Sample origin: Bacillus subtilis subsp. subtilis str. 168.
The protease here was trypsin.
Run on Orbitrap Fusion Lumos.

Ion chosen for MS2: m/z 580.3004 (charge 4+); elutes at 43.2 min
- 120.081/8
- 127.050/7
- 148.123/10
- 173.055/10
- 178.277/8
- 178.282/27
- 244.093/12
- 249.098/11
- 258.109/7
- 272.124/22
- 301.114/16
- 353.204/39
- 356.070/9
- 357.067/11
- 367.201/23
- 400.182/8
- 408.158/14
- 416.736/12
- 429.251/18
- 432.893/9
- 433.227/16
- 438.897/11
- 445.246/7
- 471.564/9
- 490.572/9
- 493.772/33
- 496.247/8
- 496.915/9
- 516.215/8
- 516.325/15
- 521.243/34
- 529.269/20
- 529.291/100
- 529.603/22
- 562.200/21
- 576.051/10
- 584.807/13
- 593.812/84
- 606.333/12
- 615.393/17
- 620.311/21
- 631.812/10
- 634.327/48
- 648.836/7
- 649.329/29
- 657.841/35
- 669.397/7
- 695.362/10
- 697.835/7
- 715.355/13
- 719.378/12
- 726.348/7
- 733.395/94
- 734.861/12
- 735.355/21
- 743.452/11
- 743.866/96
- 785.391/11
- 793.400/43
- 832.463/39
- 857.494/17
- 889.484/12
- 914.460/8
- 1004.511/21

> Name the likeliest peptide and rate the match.
IPYM(+15.99)LVVGDQEAENGAVNVRK
P(correct): 95%

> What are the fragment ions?
y4: 516.325
y5 +V: 615.393
y7 +GA: 743.452
y8 +N: 857.494
y8++: 429.251
y9++ +E: 493.772
y10++ +A: 529.291
y11++ +E: 593.812
y12++ +Q: 657.841
y12+++: 438.897
y13++ +D: 715.355
y14++ +G: 743.866
y14+++: 496.247
y15++ +V: 793.400
y15+++: 529.269
b4: 521.243
b5 +L: 634.327
b6 +V: 733.395
b7 +V: 832.463
b8 +G: 889.484
b9 +D: 1004.511
y6-NH3: 669.397
y11-H2O++: 584.807
y12-H2O++: 648.836
y12-NH3++: 649.329
y14-H2O++: 734.861
y14-NH3++: 735.355
a5: 606.333
int(GD): 173.055
int(DQ): 244.093
int(QE): 258.109
int(VGD): 272.124
int(GDQ): 301.114
int(VGDQ): 400.182
int(PYM(+15.99)): 408.158
int(PYM(+15.99)LV): 620.311
int(PYM(+15.99)LVV): 719.378
y15+++ isotope: 529.603

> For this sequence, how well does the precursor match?
Using the theoretical m/z of 580.3007, one obtains an error of -0.5 ppm.